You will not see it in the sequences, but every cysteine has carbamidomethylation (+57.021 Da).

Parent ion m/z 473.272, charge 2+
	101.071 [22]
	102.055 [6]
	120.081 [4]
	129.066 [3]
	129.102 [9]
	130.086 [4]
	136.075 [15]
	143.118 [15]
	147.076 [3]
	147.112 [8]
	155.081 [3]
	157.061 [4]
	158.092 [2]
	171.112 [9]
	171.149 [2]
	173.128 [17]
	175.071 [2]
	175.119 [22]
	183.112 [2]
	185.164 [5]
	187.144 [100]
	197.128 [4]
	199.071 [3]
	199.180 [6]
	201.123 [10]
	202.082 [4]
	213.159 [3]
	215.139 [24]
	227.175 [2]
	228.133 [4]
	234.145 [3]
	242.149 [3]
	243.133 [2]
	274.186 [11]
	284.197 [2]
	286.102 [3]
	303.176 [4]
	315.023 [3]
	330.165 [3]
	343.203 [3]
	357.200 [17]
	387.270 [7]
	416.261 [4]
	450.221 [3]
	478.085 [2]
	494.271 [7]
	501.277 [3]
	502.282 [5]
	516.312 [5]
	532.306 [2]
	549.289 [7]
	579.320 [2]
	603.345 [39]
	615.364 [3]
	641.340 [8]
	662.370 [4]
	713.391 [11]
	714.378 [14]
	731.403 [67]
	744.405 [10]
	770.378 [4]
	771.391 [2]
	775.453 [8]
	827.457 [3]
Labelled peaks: 101.071 [imm Q] | 102.055 [imm E] | 158.092 [y1-17] | 175.119 [y1] | 185.164 [int(IV-28)] | 187.144 [a2] | 197.128 [b2-18] | 213.159 [int(IV)] | 215.139 [b2] | 242.149 [int(LQ)] | 243.133 [int(EI)] | 274.186 [y2] | 330.165 [int(SEI)] | 357.200 [y6-18^2] | 387.270 [y3] | 516.312 [y4] | 603.345 [y5] | 713.391 [y6-18] | 714.378 [y6-17] | 731.403 [y6] | 827.457 [y7-17]
Hits:
  TLQSEIVR [99%]
Chemical formula: C40H72N12O14; Monoisotopic mass: 944.5291 Da; Matched intensity: 62%; Bonds covered: 6 of 7; Protein match: Uncharacterized protein (AXG93_4324s1200, A0A176W164); Position in protein: 666-673; Precursor neutral mass: 944.529 Da; Residues the ladder does not order: T1-L2

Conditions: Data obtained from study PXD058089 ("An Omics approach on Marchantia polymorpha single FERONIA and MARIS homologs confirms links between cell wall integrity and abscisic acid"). The origin of the sample is Marchantia polymorpha. Recorded for this sample: run type: fraction series; material: thallus with rhizoids; pooled conditions: Tak-1, Tak-2, Mpfer-1, Mpmri-1; extract: strong cation exchange fractionation; fraction: SCX fraction 5. Cleavage enzyme: trypsin. The fragmentation method was HCD, and the measurements were made on Q Exactive Plus.